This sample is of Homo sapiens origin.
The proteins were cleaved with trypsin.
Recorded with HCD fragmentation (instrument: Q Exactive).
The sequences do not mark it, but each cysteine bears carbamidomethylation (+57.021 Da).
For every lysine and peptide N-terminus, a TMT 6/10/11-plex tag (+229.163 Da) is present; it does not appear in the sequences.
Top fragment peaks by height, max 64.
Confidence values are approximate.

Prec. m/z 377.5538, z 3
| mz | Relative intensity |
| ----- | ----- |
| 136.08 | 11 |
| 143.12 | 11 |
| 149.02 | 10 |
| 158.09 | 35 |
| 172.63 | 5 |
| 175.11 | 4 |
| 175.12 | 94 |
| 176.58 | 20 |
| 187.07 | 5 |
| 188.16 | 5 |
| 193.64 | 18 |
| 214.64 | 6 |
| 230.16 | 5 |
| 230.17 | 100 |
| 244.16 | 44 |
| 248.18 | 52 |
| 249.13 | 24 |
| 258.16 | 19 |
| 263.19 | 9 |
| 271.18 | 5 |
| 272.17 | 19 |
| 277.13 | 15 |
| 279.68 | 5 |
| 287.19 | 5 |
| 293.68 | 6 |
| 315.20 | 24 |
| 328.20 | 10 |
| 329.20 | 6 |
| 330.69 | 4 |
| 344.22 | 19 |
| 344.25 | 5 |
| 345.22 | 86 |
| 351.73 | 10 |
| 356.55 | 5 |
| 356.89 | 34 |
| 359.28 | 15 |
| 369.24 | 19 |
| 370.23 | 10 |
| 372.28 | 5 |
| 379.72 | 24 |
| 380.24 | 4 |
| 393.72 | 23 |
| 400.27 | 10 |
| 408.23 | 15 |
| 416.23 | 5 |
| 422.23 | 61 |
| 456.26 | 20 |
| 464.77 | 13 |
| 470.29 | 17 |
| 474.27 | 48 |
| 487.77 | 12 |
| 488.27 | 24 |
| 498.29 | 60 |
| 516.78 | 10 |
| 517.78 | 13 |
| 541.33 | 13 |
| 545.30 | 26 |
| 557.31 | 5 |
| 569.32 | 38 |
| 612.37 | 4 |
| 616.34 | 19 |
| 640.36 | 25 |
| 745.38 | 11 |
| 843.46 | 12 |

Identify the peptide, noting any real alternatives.
REAAEGLR (very strong, 99%)

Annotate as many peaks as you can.
- y(1), 175.12
- y(3), 345.22
- y(4), 474.27
- y(5), 545.30
- y(6), 616.34
- y(7), 745.38
- y(7)^3, 249.13
- b(1)^2, 193.64
- b(2)^2, 258.16
- b(3)^2, 293.68
- b(4)^2, 329.20
- b(5)^2, 393.72
- b(6), 843.46
- b(6)^2, 422.23
- y(1)-NH3, 158.09
- y(2)-NH3, 271.18
- y(3)-NH3, 328.20
- y(4)-H2O, 456.26
- b(2)-NH3, 498.29
- b(3)-NH3, 569.32
- b(4)-NH3, 640.36
- internal EG, 187.07
- whole tag, 230.17